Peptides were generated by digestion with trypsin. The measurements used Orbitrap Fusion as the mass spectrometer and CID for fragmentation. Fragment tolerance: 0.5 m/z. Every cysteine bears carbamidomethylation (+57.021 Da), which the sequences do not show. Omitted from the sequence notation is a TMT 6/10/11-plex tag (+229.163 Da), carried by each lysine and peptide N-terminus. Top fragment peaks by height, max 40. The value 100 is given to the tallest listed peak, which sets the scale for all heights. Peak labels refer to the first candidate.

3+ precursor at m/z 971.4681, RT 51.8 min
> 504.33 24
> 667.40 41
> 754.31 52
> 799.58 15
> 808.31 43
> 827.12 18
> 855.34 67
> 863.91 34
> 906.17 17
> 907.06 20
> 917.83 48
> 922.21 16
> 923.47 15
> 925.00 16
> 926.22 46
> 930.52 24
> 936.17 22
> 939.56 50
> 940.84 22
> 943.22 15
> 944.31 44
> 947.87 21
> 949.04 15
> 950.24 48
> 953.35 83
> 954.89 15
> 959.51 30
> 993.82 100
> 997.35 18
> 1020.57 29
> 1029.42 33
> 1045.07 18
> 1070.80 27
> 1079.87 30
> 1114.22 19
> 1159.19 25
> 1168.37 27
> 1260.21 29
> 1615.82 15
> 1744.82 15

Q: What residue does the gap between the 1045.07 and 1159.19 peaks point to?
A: gap=114.12; residue=asparagine (N); residue mass=114.04

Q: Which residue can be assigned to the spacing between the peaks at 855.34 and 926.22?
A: Peak-to-peak difference 70.88; matches alanine (A), residue mass 71.04.

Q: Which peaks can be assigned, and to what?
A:
504.33,y2
667.40,y3
754.31,y4
855.34,y5
926.22,y6
997.35,y7
1168.37,y9
827.12,y14^2
1045.07,b6
1159.19,b7
808.31,b12^2
1744.82,b13
993.82,b16^2
1029.42,b17^2
1079.87,b18^2
863.91,b13-H2O^2
1020.57,b17-H2O^2
1070.80,b18-H2O^2
1260.21,b8 or b21-H2O^2

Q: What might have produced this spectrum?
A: QSYCNYNTGGQLEGNAATSYQK (99%)

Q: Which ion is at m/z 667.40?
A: Ion: y3. m/z: 667.40. Corresponds to the last 3 residues (YQK), charge 1+.

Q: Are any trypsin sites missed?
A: None were missed.

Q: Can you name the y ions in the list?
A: y2, y3, y4, y5, y6, y7, y9 and y14.